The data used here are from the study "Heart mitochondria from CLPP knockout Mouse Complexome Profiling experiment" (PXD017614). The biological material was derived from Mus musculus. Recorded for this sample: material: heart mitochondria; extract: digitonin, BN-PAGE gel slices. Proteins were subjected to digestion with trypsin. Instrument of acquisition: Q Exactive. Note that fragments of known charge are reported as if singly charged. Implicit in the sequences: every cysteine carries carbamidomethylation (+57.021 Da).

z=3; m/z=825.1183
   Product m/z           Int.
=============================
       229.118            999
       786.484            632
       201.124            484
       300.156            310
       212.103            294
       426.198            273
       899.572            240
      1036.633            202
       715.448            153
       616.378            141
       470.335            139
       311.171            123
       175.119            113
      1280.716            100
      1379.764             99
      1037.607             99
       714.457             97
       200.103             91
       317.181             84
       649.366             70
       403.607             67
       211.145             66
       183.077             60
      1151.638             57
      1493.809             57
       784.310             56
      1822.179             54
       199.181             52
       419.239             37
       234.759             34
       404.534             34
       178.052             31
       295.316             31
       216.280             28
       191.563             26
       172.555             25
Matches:
#1 VEAQPNVDKLVEDHLAVQSLIR (confidence 99%)
Modifications: none; Monoisotopic mass: 2472.3336 Da; Explained intensity: 76%; Protein's organism: Mus musculus
Fragment assignments: 175.119 [y1], 616.378 [y5], 715.448 [y6], 786.484 [y7], 899.572 [y8], 1036.633 [y9], 1379.764 [y12], 229.118 [b2], 300.156 [b3], 201.124 [a2], 200.103 [AQ internal], 212.103 [PN internal], 311.171 [PNV internal], 426.198 [EAQP internal]